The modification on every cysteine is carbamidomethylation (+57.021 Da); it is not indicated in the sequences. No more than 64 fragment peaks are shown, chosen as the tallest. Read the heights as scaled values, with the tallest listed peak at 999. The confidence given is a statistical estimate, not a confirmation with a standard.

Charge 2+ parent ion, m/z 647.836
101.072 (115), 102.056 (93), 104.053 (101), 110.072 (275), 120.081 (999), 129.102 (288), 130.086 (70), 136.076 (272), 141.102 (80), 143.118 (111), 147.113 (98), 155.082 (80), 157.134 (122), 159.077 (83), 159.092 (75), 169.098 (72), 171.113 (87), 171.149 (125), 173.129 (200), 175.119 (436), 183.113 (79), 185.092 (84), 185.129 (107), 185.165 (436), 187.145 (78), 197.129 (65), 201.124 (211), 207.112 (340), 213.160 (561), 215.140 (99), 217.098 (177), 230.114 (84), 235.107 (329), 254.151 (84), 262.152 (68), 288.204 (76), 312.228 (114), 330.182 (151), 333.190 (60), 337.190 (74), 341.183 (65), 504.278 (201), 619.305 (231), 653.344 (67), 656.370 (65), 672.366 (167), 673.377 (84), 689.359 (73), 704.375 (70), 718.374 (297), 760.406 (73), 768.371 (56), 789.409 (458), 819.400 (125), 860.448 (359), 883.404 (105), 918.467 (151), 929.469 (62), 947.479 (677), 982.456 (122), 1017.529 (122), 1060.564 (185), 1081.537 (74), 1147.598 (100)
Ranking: {"FSLSAAVDESLR": "99%"}
Mods: none
Elemental formula: C56H91N15O20
Calculated mass: 1293.6565 Da
Backbone bonds with an ion: 10 of 11
Organism: Myxococcus xanthus
Residues the ladder does not order: E9-S10
Explained peaks:
101.072 115 ?
102.056 93 imm. E
104.053 101 ?
110.072 275 ?
120.081 999 imm. F
129.102 288 ?
130.086 70 ?
136.076 272 ?
141.102 80 ?
143.118 111 internal-AV-CO
147.113 98 ?
155.082 80 ?
157.134 122 ?
159.077 83 internal-SA
159.092 75 ?
169.098 72 ?
171.113 87 internal-AV
171.149 125 ?
173.129 200 internal-SL-CO
175.119 436 y1
183.113 79 internal-SL-H2O
185.092 84 ?
185.129 107 ?
185.165 436 ?
187.145 78 ?
197.129 65 ?
201.124 211 internal-SL
207.112 340 a2
213.160 561 ?
215.140 99 ?
217.098 177 b2-H2O
230.114 84 internal-SAA
235.107 329 b2
254.151 84 ?
262.152 68 ?
288.204 76 y2
312.228 114 ?
330.182 151 b3-H2O
333.190 60 ?
337.190 74 ?
341.183 65 ?
504.278 201 y4
619.305 231 y5
653.344 67 ?
656.370 65 ?
672.366 167 ?
673.377 84 ?
689.359 73 ?
704.375 70 ?
718.374 297 y6
760.406 73 ?
768.371 56 ?
789.409 458 y7
819.400 125 ?
860.448 359 y8
883.404 105 ?
918.467 151 ?
929.469 62 y9-H2O
947.479 677 y9
982.456 122 ?
1017.529 122 ?
1060.564 185 y10
1081.537 74 ?
1147.598 100 y11
Likely interfering peptide: VLVVDDAIFM[Oxidation]R [z=2] - b2 213.160, b3 312.228, y5 653.344, y6 768.371, y7 883.404, y9 1081.537

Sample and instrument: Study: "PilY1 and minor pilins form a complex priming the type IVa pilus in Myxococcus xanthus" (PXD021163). Origin (species): Myxococcus xanthus DK 1622. Experimental condition: strain: DK1622 derivative. Digested with trypsin. Recorded on Q Exactive.